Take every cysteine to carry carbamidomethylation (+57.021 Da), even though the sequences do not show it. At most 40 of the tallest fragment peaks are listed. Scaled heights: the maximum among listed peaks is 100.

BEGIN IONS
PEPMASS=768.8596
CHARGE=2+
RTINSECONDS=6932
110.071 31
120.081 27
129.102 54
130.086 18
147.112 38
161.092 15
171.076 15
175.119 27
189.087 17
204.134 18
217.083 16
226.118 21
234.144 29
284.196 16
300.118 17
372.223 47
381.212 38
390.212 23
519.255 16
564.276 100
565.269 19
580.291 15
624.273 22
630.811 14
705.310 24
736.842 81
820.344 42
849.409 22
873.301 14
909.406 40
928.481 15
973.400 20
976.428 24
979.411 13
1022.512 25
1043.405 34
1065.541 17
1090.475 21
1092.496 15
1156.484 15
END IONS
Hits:
* M[+15.9949]ETHGGEDVAIFSK: 0.90
Modified residues: oxidation on M1
Elemental formula: C65H101N17O24S
Calculated mass: 1535.6926 Da
Precursor mass error: +7.8 ppm
Explained intensity: 37%
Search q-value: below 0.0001
Precursor neutral mass: 1535.705 Da
Order not shown by the fragments: M1-E2, G5-D8, V9-A10
Annotated peaks: 147.112 = y1, 234.144 = y2, 381.212 = y3, 1022.512 = y10, 580.291 = y11²⁺, 630.811 = y12²⁺, 873.301 = b8, 1043.405 = b10, 1156.484 = b11, 129.102 = y1-H2O, 130.086 = y1-NH3, 979.411 = b10-CH4SO, 1092.496 = b11-CH4SO, 284.196 = int. VAI, 110.071 = imm H, 120.081 = imm F

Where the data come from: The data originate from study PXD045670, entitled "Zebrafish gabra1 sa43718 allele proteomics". Sample from Danio rerio. Protease used: trypsin. Which instrument? Q Exactive.